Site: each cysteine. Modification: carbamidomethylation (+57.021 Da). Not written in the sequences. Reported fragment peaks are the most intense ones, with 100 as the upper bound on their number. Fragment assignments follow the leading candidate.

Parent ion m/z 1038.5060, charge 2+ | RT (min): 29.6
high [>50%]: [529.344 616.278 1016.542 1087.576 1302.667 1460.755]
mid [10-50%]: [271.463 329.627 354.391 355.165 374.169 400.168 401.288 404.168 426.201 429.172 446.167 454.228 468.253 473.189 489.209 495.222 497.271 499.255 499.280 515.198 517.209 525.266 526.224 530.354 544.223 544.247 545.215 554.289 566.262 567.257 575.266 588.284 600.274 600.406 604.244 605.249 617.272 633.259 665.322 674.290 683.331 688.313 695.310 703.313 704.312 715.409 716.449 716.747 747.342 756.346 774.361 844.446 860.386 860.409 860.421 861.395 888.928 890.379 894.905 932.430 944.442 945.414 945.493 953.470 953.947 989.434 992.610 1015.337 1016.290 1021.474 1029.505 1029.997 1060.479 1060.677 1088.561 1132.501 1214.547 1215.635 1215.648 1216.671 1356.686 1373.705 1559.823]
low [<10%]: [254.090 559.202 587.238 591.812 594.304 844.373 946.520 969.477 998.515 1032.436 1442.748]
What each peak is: 401.288 is y(3) +LLR, 529.344 is y(4) +Q, 715.409 is y(6) +DA, 844.446 is y(7) +E, 945.493 is y(8) +T, 1016.542 is y(9) +A, 1087.576 is y(10) +A, 1215.635 is y(11) +Q, 1302.667 is y(12) +S, 1373.705 is y(13) +A, 1460.755 is y(14) +S, 1559.823 is y(15) +V, 860.421 is y(16)(2+) +C, 888.928 is y(17)(2+) +G, 953.470 is y(18)(2+) +E, 517.209 is b(5), 616.278 is b(6) +V, 703.313 is b(7) +S, 989.434 is b(10) +ASQ, 1060.479 is b(11) +A, 998.515 is y(9)-H2O, 1356.686 is y(13)-NH3, 1442.748 is y(14)-H2O, 944.442 is y(18)-H2O(2+), 756.346 is b(8)-H2O, 1214.547 is b(13)-H2O, 588.284 is a(6), 1029.505 is precursor-H2O(2+), 1029.997 is precursor-NH3(2+), 374.169 is internal SASQ
Matches:
- AVEGCVSASQAATEDAQLLR, probability 0.99
PTMs: only the fixed ones
Monoisotopic mass: 2074.9953 Da
Precursor error: +1.0 ppm
Bonds covered: 15 of 19
Neutral mass: 2074.997 Da
Residues the ladder does not order: A1-V2, D15-A16, L18-R20

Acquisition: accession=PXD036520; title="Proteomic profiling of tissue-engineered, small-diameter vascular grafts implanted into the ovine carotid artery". Species sampled: Ovis aries. The protease used was trypsin. The data come from timsTOF Pro.